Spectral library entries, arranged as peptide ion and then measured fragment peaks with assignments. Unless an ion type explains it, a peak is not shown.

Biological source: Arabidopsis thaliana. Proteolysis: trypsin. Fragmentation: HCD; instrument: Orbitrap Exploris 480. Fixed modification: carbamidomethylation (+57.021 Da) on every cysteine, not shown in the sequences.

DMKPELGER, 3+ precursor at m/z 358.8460
-----
700.367, 366 (y6)
601.261, 84 (b5)
474.269, 196 (y4)
414.733, 142 (y7++)
361.185, 999 (y3)
350.685, 123 (y6++)
344.161, 121 (y3-NH3)
341.683, 88 (y6-H2O++)
219.081, 227 (a2)
175.120, 718 (y1)
158.094, 130 (y1-NH3)
-----
Match confidence: 99%

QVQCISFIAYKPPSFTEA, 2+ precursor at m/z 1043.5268
-----
1457.735, 89 (y13)
1223.628, 63 (y11)
1110.541, 169 (y10)
1040.526, 57 (y9 M+1)
1039.518, 53 (y9)
876.446, 153 (y8)
748.356, 999 (y7)
730.342, 42 (y7-H2O)
699.319, 66 (b6-NH3)
698.337, 43 (b6-H2O)
659.308, 75 (internal-PPSFTE)
651.299, 38 (y6)
516.226, 80 (b4)
499.201, 75 (b4-NH3)
498.220, 59 (b4-H2O)
419.234, 44 (internal-SFIA)
402.181, 36 (internal-QCI)
356.194, 159 (b3)
348.194, 59 (internal-ISF)
339.167, 141 (b3-NH3)
338.184, 80 (b3-H2O)
292.166, 52 (internal-YK)
289.098, 54 (internal-QC)
228.136, 66 (b2)
210.125, 29 (b2-H2O)
200.141, 124 (a2)
136.077, 122 (immonium Y)
133.044, 58 (immonium C(cam))
120.082, 35 (immonium F)
-----
Match confidence: 90%

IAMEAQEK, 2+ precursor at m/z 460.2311
-----
806.372, 999 (y7)
735.338, 966 (y6)
604.299, 435 (y5)
475.254, 467 (y4)
404.218, 121 (y3)
387.190, 136 (y3-NH3)
386.203, 104 (y3-H2O)
368.175, 69 (y6++)
332.129, 153 (internal-AME)
329.147, 141 (internal-EAQ)
314.117, 87 (internal-AME-H2O)
311.136, 109 (internal-EAQ-H2O)
276.157, 124 (y2)
258.146, 105 (y2-H2O)
185.129, 568 (b2)
157.134, 857 (a2)
147.114, 191 (y1)
130.087, 91 (y1-NH3)
129.103, 205 (y1-H2O)
-----
Match confidence: 99%